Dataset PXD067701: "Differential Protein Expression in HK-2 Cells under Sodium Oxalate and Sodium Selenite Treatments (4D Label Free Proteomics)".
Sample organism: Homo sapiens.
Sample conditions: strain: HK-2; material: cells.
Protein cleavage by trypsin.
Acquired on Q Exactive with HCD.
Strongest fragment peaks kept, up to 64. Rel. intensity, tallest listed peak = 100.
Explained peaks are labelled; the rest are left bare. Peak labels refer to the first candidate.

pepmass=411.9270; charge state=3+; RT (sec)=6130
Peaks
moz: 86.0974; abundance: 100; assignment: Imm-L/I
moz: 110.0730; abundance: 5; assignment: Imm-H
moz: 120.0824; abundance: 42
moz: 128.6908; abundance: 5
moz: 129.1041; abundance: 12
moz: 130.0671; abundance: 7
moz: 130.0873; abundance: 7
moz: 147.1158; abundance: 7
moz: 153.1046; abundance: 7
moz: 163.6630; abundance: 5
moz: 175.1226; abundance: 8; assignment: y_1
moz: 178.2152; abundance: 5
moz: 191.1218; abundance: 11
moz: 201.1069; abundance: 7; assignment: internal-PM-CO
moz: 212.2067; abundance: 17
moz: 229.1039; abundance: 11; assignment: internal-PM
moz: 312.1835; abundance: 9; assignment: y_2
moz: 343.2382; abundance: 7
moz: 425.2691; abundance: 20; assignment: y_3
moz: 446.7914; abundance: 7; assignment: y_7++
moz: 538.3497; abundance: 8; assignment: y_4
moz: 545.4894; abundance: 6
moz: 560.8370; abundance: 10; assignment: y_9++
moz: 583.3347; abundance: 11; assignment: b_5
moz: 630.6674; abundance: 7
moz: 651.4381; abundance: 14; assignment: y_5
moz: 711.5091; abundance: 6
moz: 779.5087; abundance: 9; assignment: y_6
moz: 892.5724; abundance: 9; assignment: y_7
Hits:
* IPMLQLLLHR, 99%
Modifications: none
Elemental formula: C57H100N16O12S
Monoisotopic mass: 1232.7427 Da
Precursor error: +13.3 ppm
Share of listed intensity explained: 60%
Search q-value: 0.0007
Species: Homo sapiens
Observed mass: 1232.759 Da
Specificity: one end was not made by the enzyme